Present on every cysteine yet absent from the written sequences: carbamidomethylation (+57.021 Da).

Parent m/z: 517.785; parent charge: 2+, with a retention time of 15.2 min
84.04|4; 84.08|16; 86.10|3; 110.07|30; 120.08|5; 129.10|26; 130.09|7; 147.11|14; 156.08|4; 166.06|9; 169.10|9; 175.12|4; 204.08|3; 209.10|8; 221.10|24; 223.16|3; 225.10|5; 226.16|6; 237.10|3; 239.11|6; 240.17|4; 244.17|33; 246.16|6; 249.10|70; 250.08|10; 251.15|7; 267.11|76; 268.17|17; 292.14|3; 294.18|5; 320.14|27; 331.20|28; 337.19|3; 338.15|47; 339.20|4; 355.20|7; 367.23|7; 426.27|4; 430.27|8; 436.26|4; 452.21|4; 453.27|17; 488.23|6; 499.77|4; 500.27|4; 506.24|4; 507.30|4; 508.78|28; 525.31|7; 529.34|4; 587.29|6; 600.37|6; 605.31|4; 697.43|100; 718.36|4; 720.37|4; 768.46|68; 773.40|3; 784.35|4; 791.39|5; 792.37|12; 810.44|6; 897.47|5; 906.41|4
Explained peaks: 84.04: E-H2O immonium; 84.08: K-NH3 immonium; 110.07: H immonium; 129.10: y1-H2O; 130.09: y1-NH3; 147.11: y1; 169.10: int. AP; 209.10: int. HA; 226.16: y2-H2O; 239.11: a2; 244.17: y2; 249.10: b2-H2O; 267.11: b2; 268.17: int. PAV; 320.14: b3-H2O; 331.20: y3; 338.15: b3; 339.20: int. APAV; 367.23: int. PAVV; 430.27: y4; 453.27: y9++; 488.23: b5-H2O; 506.24: b5; 508.78: precursor-H2O++; 529.34: y5; 587.29: b6-H2O; 600.37: y6; 605.31: b6; 697.43: y7; 768.46: y8; 773.40: b8-H2O
Shortlist:
1) EHAPAVVSPK | 0.99
Mods: none
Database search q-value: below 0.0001

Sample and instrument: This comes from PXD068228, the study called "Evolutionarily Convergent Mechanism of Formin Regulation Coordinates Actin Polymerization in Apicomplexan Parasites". The sample was taken from Toxoplasma gondii ME49. Digestion enzyme: trypsin. Spectra from Orbitrap Eclipse.